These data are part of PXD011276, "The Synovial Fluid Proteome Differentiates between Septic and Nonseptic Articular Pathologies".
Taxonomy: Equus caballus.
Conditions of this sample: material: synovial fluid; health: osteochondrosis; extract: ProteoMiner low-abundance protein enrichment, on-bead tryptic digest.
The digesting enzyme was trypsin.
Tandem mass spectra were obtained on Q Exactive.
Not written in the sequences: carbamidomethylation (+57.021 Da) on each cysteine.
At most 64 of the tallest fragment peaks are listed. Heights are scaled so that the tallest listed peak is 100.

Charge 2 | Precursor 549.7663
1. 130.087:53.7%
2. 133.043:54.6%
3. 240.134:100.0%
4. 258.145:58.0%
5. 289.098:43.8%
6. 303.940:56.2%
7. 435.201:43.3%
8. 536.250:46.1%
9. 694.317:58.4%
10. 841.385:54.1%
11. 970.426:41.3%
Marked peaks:
435.201	y3
536.250	y4
694.317	y6
841.385	y7
970.426	y8
258.145	b2
130.087	y1-17
240.134	b2-18
289.098	internal-CQ
133.043	imm(C(cam))
Ranked matches:
1. KEFSATCQK, near certain, 99%
PTMs: only the fixed ones | Molecular formula: C46H75N13O16S | Explained intensity: 91% | Cleavages seen: 5 of 8 | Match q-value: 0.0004 | From protein: Complement component 4 binding protein alpha (C4BPA, A0A3Q2HVB6) | Position in protein: 523-531